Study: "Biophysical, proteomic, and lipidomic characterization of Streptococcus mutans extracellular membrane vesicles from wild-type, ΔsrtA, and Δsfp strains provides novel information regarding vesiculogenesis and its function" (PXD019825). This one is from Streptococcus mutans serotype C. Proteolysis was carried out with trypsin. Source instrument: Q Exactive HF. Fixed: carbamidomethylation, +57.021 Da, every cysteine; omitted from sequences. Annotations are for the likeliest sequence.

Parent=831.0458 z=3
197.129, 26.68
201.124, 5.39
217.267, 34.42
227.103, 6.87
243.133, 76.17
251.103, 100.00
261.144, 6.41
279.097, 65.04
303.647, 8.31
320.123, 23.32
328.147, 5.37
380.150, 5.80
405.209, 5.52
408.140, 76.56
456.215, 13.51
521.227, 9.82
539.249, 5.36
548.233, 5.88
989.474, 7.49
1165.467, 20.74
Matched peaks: 227.103 [int PE], 243.133 [y2-H2O], 251.103 [a2], 261.144 [y2], 279.097 [b2], 320.123 [int FGD], 380.150 [a3], 408.140 [b3], 521.227 [b4]
Top hit: DYELPETQTGFSMADLFGDIEL 0.60; else anything else 0.40